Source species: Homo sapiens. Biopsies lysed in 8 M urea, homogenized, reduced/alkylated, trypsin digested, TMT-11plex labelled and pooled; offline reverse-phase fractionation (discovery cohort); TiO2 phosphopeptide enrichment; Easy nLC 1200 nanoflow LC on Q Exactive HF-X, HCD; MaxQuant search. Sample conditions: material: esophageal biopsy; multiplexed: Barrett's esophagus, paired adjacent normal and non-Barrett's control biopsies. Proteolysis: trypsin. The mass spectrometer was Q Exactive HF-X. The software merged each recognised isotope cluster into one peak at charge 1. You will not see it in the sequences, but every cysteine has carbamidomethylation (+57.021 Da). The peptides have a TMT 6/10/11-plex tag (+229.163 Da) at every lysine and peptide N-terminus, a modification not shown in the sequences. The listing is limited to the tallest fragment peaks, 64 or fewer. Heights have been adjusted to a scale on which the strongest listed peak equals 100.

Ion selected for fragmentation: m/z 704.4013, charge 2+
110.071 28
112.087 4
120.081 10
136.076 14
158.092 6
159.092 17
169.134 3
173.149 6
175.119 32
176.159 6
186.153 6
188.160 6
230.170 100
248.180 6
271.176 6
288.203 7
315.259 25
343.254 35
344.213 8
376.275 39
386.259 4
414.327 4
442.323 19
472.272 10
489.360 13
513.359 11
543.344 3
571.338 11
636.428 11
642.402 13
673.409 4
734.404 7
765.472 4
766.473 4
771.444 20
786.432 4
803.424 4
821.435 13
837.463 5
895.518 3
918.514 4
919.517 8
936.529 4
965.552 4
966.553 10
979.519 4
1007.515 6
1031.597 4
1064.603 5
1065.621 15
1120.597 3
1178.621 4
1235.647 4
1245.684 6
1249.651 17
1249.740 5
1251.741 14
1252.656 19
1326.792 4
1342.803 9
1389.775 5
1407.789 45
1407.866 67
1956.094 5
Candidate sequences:
- NQVYSWLLR (prob. 99%)
Mass error: +0.5 ppm
Bond coverage: 8 of 8
From protein: Neurobeachin-like protein 2 (NBEAL2, Q6ZNJ1)
Species: Homo sapiens
Observed mass: 1406.788 Da
Residues whose order the peaks leave open: none
Peak assignments: y1+ 175.119, y2+ 288.203, y6+ 837.463, y7+ 936.529, b1+ 344.213, b2+ 472.272, b3+ 571.338, b4+ 734.404, b5+ 821.435, b6+ 1007.515, b7+ 1120.597, y1-NH3+ 158.092, y2-NH3+ 271.176, y7-H2O+ 918.514, b5-H2O+ 803.424, a3+ 543.344, a6+ 979.519, precursor+ 1407.789, Imm-R-NH3 112.087, Imm-Y 136.076, Imm-W 159.092, tag ion 230.170